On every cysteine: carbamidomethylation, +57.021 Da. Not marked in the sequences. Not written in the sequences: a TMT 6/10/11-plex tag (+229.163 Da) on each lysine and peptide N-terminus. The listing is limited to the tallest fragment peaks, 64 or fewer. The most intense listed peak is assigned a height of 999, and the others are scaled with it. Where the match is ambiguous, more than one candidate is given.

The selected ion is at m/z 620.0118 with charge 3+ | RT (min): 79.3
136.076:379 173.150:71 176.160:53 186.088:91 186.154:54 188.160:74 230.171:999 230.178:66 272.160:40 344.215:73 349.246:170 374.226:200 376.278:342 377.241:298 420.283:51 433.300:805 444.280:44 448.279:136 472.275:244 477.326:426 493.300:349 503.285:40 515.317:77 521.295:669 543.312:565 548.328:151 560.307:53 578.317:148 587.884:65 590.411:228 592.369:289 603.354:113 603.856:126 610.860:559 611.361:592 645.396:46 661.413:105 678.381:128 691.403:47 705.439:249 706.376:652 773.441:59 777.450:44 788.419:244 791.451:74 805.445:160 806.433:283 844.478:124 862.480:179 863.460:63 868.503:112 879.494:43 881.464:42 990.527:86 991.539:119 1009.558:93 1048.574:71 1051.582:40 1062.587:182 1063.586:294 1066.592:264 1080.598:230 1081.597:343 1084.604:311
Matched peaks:
| m/z | ion |
|---|---|
| 376.278 | y1 +K |
| 477.326 | y2 +T |
| 590.411 | y3 +L |
| 705.439 | y4 +D |
| 868.503 | y5 +Y |
| 344.215 | b1 +N |
| 472.275 | b2 +Q |
| 543.312 | b3 +A |
| 706.376 | b4 +Y |
| 805.445 | b5 +V |
| 990.527 | b7 +GQ |
| 788.419 | b5-17 |
| 444.280 | a2 |
| 515.317 | a3 |
| 678.381 | a4 |
| 777.450 | a5 |
| 136.076 | immonium Y |
| 230.171 | cleaved tag |
Rank 1: NQAYVGQYDLTK (prob. 99%)
Calculated monoisotopic mass: 1857.0038 Da; Share of listed intensity explained: 38%; Bonds covered: 10 of 11; Source protein: Pyruvate:ferredoxin oxidoreductase (Dhaf_0054, B8FY18); Organism: Desulfitobacterium hafniense; Cleavage: one end was not made by the enzyme; Order not shown by the fragments: G6-Q7

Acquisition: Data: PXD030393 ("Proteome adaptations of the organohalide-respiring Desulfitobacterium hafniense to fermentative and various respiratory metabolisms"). The specimen is from Desulfitobacterium hafniense DCB-2. Recorded for this sample: strain: DCB-2; material: cells; extract: OFF-Gel peptide fraction; fraction: 06. Protein cleavage by trypsin. Instrument = Orbitrap Fusion Lumos; fragmentation = HCD.